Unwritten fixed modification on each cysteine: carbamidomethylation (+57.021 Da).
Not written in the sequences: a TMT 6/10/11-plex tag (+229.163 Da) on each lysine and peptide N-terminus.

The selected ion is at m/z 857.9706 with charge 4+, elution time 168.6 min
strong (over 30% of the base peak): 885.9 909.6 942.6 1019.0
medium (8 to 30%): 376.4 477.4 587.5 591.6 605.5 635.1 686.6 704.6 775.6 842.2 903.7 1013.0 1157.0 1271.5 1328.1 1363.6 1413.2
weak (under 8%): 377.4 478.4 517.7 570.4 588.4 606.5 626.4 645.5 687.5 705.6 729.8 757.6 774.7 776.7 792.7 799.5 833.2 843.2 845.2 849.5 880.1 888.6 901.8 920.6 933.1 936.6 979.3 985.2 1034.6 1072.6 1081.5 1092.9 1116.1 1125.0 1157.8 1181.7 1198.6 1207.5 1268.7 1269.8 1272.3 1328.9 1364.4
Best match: TSVQFQNFSPTVVHPGDLQTQLAVQTK [99%]
Modifications: only the fixed ones
Elemental formula: C148[13C]8H248N38[15N]2O46
Backbone bonds with an ion: 13 of 26
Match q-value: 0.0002
Protein's organism: Homo sapiens
Residues the ladder does not order: T1-Q4, P10-Q19, T20-Q21
Assigned peaks:
605.5 y3
1363.6 b23^2
477.4 y2
591.6 b8^2
376.4 y1
704.6 y4
587.5 y3-18
1271.5 b21^2
635.1 b9^2
1413.2 b24^2
1328.1 b22^2
1157.0 b19^2
775.6 y5
686.6 y4-18
606.5 y3 13C
1268.7 b9
645.5 b4
1181.7 b8
757.6 y5-18
705.6 y4 13C
478.4 y2 13C
920.6 b6
1269.8 b9 13C
792.7 b5
1034.6 b7
888.6 y6
377.4 y1 13C
776.7 y5 13C

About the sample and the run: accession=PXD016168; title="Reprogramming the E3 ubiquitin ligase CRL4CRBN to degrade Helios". The sample derives from Homo sapiens. Enzyme used for proteolysis: trypsin. Spectra were recorded on Orbitrap Fusion Lumos using CID fragmentation. The fragment scans are low resolution (about ±0.5 m/z).